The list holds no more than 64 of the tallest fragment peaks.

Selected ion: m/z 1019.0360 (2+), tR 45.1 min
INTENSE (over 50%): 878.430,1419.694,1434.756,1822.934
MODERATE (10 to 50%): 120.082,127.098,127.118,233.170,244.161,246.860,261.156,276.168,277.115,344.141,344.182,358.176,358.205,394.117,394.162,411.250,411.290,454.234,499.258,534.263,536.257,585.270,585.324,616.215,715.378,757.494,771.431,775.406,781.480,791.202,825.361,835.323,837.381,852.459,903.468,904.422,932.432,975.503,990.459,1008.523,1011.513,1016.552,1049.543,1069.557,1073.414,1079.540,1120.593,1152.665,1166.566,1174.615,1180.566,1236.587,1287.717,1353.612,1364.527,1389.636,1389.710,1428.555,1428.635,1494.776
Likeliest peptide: LTPSGFFLSALQQELETR
Confidence: strong
Molecular formula: C92H145N23O29 | Calculated monoisotopic mass: 2036.0579 Da | Mass error: -0.2 ppm | Bonds covered: 8 of 17 | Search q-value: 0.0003 | From protein: Dynein assembly factor 5, axonemal like (CEY00_Acc19281, A0A2R6QCZ3) | Location: 406-423 | Taxon: Actinidia chinensis | Neutral mass: 2036.057 Da
Peaks accounted for:
276.168 → y2
775.406 → y6
903.468 → y7
1016.552 → y8
1174.615 → y10
1287.717 → y11
1434.756 → y12
1822.934 → y16
1069.557 → y9-H2O
344.182 → int LET
499.258 → int LQQE
536.257 → int PSGFF
120.082 → immonium F

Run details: The specimen is from Actinidia chinensis. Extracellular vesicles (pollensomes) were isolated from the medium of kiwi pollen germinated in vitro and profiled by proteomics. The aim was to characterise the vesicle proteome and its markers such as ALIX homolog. Conditions of this sample: material: extracellular vesicles from pollen; treatment: germinated pollen; medium: germination medium (10% sucrose, boric acid, calcium nitrate). Digestion enzyme: trypsin. MS/MS acquired on TripleTOF 6600.